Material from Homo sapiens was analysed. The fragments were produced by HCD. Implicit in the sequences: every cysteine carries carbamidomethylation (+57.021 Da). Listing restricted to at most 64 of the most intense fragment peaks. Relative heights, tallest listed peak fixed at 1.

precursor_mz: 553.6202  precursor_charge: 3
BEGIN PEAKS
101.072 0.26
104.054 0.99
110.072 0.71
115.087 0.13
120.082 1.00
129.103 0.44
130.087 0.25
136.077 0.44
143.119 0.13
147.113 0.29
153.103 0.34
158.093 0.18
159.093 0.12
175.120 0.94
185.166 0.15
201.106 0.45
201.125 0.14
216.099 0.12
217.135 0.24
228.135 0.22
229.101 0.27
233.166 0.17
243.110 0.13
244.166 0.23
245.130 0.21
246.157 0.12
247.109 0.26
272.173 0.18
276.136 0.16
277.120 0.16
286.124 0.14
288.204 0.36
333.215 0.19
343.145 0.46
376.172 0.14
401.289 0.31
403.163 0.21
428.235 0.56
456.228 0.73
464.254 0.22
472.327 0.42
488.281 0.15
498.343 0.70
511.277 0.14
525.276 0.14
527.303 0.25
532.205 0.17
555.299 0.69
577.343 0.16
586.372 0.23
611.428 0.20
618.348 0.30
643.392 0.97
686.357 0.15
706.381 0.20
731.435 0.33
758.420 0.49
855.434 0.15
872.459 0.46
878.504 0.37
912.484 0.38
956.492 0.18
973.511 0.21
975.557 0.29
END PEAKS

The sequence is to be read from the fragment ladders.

With m/z 553.6202 and charge 3+, the precursor has a neutral mass of 1657.839 Da.

The y series is read from the C-terminus and starts from water plus a proton (19.018):
y1 175.120: +156.102 = R
y2 288.204: +113.084 = L/I
y3 401.289: +113.085 = L/I
y4 472.327: +71.038 = A
y5 586.372: +114.045 = N
y6 643.392: +57.020 = G
y7 758.420: +115.028 = D
y8 872.459: +114.039 = N
y9 973.511: +101.052 = T
Between the last y ion and the whole peptide (MH+): 685.34 = a gap, not read here

b ladder (N-terminus first), start = proton (1.007):
b2 229.101: +228.094 = a gap, perhaps D + L/I, or E + V, or M + P, or N + N
b3 286.124: +57.023 = G
b4 343.145: +57.021 = G
b5 456.228: +113.083 = L/I
b6 555.299: +99.071 = V

Joining the ladders at b 555.299 and y 973.511: 131.04 = M

Result: {228.094}GGLVMTNDGNALLR, incomplete where a mass is shown. Read L as L or I.

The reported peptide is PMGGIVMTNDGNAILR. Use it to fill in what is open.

Gap 228.094 -> PM (228.093)
The peptide's calculated mass is 1657.828 Da.

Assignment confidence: secure
Marked peaks: 175.120 (y1); 288.204 (y2); 401.289 (y3); 472.327 (y4); 586.372 (y5); 643.392 (y6); 758.420 (y7); 872.459 (y8); 973.511 (y9); 229.101 (b2); 286.124 (b3); 343.145 (b4); 456.228 (b5); 555.299 (b6); 158.093 (y1-NH3); 855.434 (y8-NH3); 956.492 (y9-NH3); 201.106 (a2); 428.235 (a5); 527.303 (a6); 216.099 (internal-TN); 228.135 (internal-GGI); 243.110 (internal-GNA); 104.054 (imm(M))